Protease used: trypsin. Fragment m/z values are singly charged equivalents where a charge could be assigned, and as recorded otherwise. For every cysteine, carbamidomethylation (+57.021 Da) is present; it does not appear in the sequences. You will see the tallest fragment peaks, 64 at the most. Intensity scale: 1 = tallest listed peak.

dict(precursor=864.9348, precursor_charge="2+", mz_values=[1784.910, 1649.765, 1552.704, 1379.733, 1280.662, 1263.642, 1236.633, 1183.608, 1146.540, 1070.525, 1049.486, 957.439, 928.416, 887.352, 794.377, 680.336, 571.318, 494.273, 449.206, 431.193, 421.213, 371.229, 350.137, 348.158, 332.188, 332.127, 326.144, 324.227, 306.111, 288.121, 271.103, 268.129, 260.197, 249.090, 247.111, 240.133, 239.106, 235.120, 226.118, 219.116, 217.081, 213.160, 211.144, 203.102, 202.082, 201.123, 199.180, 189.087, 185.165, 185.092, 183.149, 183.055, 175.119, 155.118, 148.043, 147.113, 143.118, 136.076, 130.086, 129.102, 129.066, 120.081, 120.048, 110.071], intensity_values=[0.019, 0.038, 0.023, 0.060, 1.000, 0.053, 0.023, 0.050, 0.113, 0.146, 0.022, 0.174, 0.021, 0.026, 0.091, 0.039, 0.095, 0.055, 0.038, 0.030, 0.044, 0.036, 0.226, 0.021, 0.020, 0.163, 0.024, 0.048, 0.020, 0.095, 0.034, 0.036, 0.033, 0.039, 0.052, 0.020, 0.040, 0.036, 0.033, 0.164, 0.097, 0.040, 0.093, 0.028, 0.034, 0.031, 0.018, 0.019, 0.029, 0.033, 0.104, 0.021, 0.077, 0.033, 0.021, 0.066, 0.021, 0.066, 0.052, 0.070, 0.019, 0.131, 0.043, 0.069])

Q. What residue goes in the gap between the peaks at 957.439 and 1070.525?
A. gap=113.086; residue=leucine or isoleucine (L/I); residue mass=113.084

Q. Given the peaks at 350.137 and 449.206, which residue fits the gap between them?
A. The interval measures 99.069 and matches valine (V), residue mass 99.068.

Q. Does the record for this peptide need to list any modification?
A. Yes. What should be reported: oxidation on M3.

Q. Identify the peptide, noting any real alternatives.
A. TTM(+15.99)VPILYNGETAFR
Match confidence: 99%

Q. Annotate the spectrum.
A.
1280.66 y11
350.14 b3
957.44 y8
219.12 int. M(+15.99)V-CO
332.13 b3-H2O
1070.53 y9
120.08 immonium F
183.15 int. PI-CO
288.12 int. GET
211.14 int. PI
794.38 y7
175.12 y1
136.08 immonium Y
1379.73 y12
494.27 y4
1263.64 y11-NH3
247.11 int. M(+15.99)V
1183.61 y10
324.23 int. PIL
421.21 a4
680.34 y6
249.09 int. TM(+15.99)
449.21 b4
185.09 b2-H2O
431.19 b4-H2O
203.10 b2
348.16 int. TM(+15.99)V

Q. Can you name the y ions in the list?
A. y1, y4, y6, y7, y8, y9, y10, y11 and y12.

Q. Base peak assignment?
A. What appears at m/z 1280.662 is y11, namely the last 11 residues (PILYNGETAFR), charge 1+.

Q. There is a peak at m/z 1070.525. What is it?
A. The ion y9 accounts for m/z 1070.525: the last 9 residues (LYNGETAFR), charge 1+.